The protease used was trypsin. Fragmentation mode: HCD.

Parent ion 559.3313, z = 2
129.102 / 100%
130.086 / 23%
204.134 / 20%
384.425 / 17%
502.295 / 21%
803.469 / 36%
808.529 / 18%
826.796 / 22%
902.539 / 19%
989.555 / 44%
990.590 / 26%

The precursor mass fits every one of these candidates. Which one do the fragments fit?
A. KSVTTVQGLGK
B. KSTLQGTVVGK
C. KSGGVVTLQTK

A fits best. Matches (b and y ions) = 5 for A, 3 for B and 2 for C.

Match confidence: secure, 99%
Peaks accounted for: 204.13 (y(2)); 502.30 (y(5)); 803.47 (y(8)); 902.54 (y(9)); 989.56 (y(10)); 129.10 (y(1)-H2O); 130.09 (y(1)-NH3)